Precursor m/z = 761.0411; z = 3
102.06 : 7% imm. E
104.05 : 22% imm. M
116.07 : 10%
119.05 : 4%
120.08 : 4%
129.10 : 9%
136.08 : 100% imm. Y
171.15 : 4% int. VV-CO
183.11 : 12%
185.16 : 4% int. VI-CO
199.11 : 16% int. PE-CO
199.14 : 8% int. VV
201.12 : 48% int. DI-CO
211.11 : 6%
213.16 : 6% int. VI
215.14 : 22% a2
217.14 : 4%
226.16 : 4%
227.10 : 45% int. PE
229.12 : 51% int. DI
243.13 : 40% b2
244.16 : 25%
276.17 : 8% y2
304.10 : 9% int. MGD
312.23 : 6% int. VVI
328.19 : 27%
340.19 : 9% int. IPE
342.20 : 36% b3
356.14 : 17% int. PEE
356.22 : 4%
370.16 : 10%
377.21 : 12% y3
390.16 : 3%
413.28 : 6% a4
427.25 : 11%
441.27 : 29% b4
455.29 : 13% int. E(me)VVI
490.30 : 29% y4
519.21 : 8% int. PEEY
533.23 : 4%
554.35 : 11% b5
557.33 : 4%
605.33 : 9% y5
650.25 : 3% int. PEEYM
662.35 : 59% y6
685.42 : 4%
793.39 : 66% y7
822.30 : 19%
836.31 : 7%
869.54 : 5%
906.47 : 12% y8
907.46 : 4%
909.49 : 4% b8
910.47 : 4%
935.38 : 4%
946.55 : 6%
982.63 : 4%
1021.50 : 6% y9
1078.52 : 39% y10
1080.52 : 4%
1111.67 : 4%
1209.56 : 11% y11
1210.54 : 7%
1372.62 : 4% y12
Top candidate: VE(me)VVIPEEYMGDIMGDITSR(me) [85%]
Theoretical neutral mass: 2280.1018 Da; Precursor mass error: -0.1 ppm; Explained intensity: 78%; Backbone bonds with an ion: 15 of 19; Source protein: Elongation factor G (fusA, P80868); Protein positions: 606-625; Protein's organism: Bacillus subtilis; Residues whose order the peaks leave open: V1-E2, P6-E8, S19-R20

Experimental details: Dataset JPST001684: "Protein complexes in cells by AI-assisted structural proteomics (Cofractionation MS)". In terms of species, the sample is from Bacillus subtilis subsp. subtilis str. 168. Experimental condition: strain: 168. The sample was digested using trypsin. MS instrument: Q Exactive.